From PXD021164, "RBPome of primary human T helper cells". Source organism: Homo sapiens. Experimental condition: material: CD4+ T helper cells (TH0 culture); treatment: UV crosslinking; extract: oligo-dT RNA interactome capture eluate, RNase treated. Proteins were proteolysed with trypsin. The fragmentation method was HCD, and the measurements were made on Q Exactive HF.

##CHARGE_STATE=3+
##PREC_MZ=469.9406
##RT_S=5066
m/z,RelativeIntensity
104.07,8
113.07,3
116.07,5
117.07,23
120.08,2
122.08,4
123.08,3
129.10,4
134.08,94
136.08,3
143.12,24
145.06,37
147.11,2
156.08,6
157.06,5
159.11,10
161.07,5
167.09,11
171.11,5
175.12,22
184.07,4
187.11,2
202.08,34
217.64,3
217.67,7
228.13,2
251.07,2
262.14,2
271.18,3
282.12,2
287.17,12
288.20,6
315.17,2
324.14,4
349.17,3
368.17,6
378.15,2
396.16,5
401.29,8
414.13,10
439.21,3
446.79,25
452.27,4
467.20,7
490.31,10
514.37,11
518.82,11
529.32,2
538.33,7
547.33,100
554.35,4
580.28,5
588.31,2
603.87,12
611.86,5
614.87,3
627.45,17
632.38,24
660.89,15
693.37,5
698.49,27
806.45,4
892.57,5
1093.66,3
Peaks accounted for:
547.33,y10^2
145.06,b2
202.08,b3
698.49,y6
446.79,y7^2
632.38,y12^2
143.12,int GL-CO
117.07,a2
175.12,y1
627.45,y5
660.89,y13^2
287.17,a4
603.87,y11^2
518.82,y9^2
514.37,y4
490.31,y8^2
401.29,y3
538.33,y10-H2O^2
288.20,y2
396.16,int GGSH(cam)
171.11,int GL
892.57,y7
184.07,b3-H2O
271.18,y2-NH3
1093.66,y10
228.13,int GGL
282.12,int SH(cam)
315.17,b4
Peptide matches:
1. SGGLGGSH(cam)ALLLLR | 90%
Formula: C61H106N20O18
Intensity explained: 65%
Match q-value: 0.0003
From protein: Leucine-rich PPR motif-containing protein, mitochondrial (LRPPRC, P42704)
Position in protein: 115-128
Taxon: Homo sapiens